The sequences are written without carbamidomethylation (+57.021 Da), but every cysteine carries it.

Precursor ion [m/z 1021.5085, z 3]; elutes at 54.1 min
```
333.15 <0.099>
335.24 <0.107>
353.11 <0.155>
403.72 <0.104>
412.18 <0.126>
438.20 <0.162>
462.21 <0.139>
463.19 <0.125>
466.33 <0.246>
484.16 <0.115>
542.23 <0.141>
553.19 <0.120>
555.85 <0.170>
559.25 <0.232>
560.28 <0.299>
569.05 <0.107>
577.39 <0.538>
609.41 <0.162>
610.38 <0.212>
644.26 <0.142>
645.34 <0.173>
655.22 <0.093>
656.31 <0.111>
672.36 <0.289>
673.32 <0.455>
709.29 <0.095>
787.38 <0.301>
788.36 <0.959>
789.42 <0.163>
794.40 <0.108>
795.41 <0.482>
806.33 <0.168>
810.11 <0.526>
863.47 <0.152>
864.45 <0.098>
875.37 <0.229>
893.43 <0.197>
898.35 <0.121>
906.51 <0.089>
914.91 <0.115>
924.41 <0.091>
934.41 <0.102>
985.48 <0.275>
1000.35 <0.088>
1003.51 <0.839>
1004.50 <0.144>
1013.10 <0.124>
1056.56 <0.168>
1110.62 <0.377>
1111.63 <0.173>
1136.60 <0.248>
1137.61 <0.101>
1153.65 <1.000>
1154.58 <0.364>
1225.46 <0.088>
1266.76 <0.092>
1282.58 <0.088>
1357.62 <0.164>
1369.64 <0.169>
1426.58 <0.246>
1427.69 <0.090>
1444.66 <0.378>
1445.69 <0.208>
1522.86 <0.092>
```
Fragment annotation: 645.34: y5; 1056.56: y10; 1153.65: y11 +P; 577.39: y11²⁺; 1266.76: y12 +L; 810.11: y16²⁺; 1000.35: b10; 1357.62: b13 +EEV; 863.47: b17²⁺; 1136.60: y11-NH3; 610.38: b7-H2O; 1426.58: b14-H2O; 1444.66: b14 or b29²⁺; 1154.58: y11 13C; 1427.69: b14-H2O 13C
Candidate: EAGTTPAKDEEEVSPPSALPPGLGSR(cit)ALER
How sure: low, 40%
Alternative assignments: other [low, 60%]
Precursor neutral mass: 3061.504 Da

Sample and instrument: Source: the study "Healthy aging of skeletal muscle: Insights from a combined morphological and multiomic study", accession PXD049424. Source species: Homo sapiens. Conditions of this sample: material: skeletal muscle biopsy; clinical group: healthy (no neuromuscular disorder); extract: whole tissue protein lysate, tryptic digest. The protease here was trypsin. Acquisition: HCD on Orbitrap Fusion Lumos. MS2 resolution: low (0.5 m/z tolerance).